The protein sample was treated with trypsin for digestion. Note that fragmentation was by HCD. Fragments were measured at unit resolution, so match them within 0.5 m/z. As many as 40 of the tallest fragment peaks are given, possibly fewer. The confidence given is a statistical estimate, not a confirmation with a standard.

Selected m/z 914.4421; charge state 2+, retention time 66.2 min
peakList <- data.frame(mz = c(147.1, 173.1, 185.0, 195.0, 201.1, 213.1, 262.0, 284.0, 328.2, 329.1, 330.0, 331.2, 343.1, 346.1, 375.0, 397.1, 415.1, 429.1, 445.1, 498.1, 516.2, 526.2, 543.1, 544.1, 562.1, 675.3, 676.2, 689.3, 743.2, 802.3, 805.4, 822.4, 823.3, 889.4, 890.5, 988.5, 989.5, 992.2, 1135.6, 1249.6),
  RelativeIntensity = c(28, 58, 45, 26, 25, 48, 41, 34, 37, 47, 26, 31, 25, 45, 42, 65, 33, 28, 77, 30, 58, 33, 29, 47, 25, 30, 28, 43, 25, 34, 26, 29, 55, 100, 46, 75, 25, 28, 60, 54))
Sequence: QTDSFNFVSLEDVQAK
Estimated confidence: 0.99
Modified residues: none; Molecular formula: C80H122N20O29; Monoisotopic mass: 1826.8687 Da; Mass error: +0.5 ppm; Bonds covered: 9 of 15; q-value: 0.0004; Precursor neutral mass: 1826.870 Da; Residues the ladder does not order: Q1-F5, E11-D12, Q14-A15
Peak labels: 147.1 (y1), 201.1 (y2-NH3), 213.1 (b2-NH3), 328.2 (y3-H2O), 346.1 (y3), 415.1 (b4-NH3), 445.1 (y4), 562.1 (b5-NH3), 675.3 (b6-H2O), 689.3 (y6), 802.3 (y7), 822.4 (b7-H2O), 823.3 (b7-NH3), 889.4 (y8), 890.5 (y8 iso1), 988.5 (y9), 989.5 (y9 iso1), 1135.6 (y10), 1249.6 (y11)